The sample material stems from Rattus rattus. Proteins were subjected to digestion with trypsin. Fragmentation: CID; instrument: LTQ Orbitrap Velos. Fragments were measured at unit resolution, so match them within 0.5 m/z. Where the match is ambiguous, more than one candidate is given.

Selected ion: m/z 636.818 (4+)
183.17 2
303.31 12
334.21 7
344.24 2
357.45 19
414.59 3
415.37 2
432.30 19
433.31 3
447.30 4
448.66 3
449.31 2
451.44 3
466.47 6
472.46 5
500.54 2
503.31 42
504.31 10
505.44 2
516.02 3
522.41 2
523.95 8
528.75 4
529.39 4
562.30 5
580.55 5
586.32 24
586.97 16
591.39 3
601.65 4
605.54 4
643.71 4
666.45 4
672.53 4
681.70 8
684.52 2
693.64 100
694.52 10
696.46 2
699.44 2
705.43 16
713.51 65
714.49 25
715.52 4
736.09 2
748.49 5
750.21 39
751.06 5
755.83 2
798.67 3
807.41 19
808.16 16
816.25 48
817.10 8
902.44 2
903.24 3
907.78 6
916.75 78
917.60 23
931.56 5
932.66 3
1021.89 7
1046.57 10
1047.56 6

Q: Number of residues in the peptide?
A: It has 19 residues.

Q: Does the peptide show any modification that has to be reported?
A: Yes, this peptide has an iTRAQ 8-plex tag on the N-terminus and dioxidation on W13.

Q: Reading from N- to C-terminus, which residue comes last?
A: It is arginine (R).

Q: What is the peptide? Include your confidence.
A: [iTRAQ8plex]-AEHSVDIDVDIDW[Dioxidation]PIAEQR
Estimated confidence: probable, 90%

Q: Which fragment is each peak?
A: 303.31 y2, 357.45 y6^2, 432.30 y3, 433.31 y3 13C, 503.31 y4, 504.31 y4 13C, 580.55 y9^2, 586.32 b8^2, 693.64 b10^2, 696.46 y6-17, 713.51 y6, 714.49 y6 13C, 750.21 b11^2, 807.41 b12^2, 916.75 b13^2, 931.56 y7, 932.66 y7 13C, 1046.57 y8, 1047.56 y8 13C

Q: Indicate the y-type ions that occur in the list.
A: y2, y3, y4, y6, y7, y8 and y9.